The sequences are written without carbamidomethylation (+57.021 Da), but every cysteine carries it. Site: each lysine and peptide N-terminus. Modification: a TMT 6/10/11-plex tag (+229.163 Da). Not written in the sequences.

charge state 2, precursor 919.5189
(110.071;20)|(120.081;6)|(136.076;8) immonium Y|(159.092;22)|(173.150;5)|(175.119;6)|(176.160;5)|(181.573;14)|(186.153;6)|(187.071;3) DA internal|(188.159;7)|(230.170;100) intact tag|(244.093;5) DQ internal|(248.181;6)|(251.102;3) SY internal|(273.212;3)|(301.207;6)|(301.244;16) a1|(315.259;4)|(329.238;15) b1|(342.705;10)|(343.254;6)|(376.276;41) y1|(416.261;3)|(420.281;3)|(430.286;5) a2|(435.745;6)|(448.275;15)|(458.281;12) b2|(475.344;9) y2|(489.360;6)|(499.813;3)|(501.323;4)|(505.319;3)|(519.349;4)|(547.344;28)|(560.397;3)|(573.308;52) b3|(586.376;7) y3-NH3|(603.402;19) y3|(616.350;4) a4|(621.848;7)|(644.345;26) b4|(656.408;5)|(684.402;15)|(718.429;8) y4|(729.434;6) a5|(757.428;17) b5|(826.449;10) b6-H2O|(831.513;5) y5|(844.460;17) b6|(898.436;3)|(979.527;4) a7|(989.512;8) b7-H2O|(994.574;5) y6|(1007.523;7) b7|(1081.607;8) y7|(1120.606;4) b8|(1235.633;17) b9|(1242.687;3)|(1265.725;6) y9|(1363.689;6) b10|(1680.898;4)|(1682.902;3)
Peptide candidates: {"VEDALSYLDQVK": "secure, 99%"}
PTMs: only the fixed ones | Precursor mass error: -0.3 ppm | Species: Mus musculus | Measured neutral mass: 1837.023 Da | Stretches of unproven order: none

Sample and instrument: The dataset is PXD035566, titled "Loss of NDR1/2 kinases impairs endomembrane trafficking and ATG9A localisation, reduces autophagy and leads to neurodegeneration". Sample organism: Mus musculus. Conditions of this sample: strain: C57BL/6J background; material: hippocampus; time: postnatal day 20; extract: total proteome (phospho-enrichment flow-through), high-pH reversed-phase fraction; tmt mix: 5 control and 5 Ndr1/2 double knockout hippocampi; fraction: high-pH fraction 4. Protease: trypsin. Note that the data were acquired on Orbitrap Eclipse with HCD fragmentation.